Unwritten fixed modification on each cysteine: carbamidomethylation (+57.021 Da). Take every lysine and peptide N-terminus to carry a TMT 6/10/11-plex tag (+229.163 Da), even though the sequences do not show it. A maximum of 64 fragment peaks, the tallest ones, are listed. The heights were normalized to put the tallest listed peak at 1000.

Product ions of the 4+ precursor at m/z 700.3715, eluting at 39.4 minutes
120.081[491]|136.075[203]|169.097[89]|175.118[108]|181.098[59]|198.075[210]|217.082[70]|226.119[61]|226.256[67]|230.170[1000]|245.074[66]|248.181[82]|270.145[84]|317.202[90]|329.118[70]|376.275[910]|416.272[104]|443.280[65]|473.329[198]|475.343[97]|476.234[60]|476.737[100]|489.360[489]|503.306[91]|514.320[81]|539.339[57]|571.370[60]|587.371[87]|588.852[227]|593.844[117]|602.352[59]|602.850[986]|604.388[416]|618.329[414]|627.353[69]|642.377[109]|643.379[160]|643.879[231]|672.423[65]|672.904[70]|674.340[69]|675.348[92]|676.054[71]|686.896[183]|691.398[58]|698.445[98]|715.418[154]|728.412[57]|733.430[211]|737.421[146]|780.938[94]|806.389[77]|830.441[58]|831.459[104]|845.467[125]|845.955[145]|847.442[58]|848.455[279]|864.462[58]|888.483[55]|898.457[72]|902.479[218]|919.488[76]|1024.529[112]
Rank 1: SVSN(deam)GTAKPATSENFDEDLK
Chance of being right: 0.99
Molecular formula: C112[13C]12H199N26[15N]3O43
Explained intensity: 68%
Bonds covered: 17 of 19
Order taken from the database: T6-A7, P9-A10
Assignments: y1 = 376.275, y2 = 489.360, y3 = 604.388, y4 = 733.430, y5 = 848.455, b1 = 317.202, b2 = 416.272, b3 = 503.306, b4 = 618.329, b5 = 675.348, b7 = 847.442, b8 2+ = 602.850, b10 2+ = 686.896, b11 2+ = 737.421, b12 2+ = 780.938, b13 2+ = 845.467, b14 2+ = 902.479, y4-H2O = 715.418, y5-H2O = 830.441, b8-H2O 2+ = 593.844, b9-H2O 2+ = 642.377, b11-H2O 2+ = 728.412, b16-H2O 2+ = 1024.529, int(PA) = 169.097, int(SE) = 217.082, int(PAT) = 270.145, int(GTAK) = 587.371, imm. F = 120.081, tag ion = 230.170

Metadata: The biological material was derived from Homo sapiens. The study examines how the kinase MST4 drives osteosarcoma cell proliferation. SaOS-2 osteosarcoma cells overexpressing MST4 were compared with empty-vector control cells (three dish replicates each) by TMT-labelled quantitative proteomics, with follow-up PRM validation and siRNA knockdown of candidate proteins. Conditions of this sample: strain: SaOS-2; material: osteosarcoma cells; tmt mix: MST4 overexpression and empty vector control, three replicates each. Enzyme: trypsin. Data were collected with HCD fragmentation on Orbitrap Fusion.